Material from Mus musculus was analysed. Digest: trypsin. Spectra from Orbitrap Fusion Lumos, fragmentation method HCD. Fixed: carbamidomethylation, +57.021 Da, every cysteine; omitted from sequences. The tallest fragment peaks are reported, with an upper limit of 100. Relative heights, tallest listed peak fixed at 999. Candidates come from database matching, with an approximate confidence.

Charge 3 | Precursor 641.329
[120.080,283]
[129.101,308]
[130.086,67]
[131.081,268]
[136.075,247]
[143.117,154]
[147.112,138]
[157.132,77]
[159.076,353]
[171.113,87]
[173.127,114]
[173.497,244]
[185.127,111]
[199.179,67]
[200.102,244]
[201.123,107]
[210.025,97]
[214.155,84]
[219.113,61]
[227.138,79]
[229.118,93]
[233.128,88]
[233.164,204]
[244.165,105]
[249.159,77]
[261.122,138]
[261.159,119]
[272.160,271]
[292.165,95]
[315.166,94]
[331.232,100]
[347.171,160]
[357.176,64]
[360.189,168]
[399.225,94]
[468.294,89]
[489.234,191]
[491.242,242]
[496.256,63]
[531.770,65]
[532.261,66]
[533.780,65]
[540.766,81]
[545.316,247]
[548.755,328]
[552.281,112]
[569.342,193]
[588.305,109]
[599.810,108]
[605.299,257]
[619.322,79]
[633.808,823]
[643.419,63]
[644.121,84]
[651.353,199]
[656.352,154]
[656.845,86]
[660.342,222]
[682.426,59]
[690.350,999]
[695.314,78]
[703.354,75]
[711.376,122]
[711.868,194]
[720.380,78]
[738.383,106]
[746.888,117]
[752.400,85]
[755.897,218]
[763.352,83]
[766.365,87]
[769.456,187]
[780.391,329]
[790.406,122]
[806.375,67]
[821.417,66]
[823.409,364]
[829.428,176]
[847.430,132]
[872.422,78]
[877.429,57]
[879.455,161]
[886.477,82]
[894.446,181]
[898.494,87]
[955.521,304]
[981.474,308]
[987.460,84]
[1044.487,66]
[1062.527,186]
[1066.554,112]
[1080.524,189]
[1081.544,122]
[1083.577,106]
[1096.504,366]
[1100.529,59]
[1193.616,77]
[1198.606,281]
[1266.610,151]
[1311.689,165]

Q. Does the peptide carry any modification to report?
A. No, none to report.

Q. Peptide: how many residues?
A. 17 amino acid residues.

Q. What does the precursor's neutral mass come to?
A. Using (m/z − 1.00728) × 3, the mass is 1920.965 Da.

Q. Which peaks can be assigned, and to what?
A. 690.350 is y12(2+), 633.808 is y11(2+), 1096.504 is y9, 823.409 is y6, 548.755 is y9(2+), 129.101 is y1-H2O, 981.474 is y8, 605.299 is y10(2+), 136.075 is imm(Y), 545.316 is y4, 491.242 is y8(2+), 660.342 is y5, 894.446 is y7, 1266.610 is y11, 147.112 is y1, 847.430 is y15(2+), 790.406 is y14(2+), 1081.544 is b11-H2O, 746.888 is y13(2+), 201.123 is a2, 738.383 is y13-NH3(2+), 399.225 is internal LGID, 315.166 is a3, 229.118 is b2, 806.375 is y6-NH3, 130.086 is y1-NH3

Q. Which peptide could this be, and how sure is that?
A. EVNSILGIDSAYDQNRK, probability 90%

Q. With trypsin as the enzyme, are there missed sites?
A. 1, C-terminal to R16.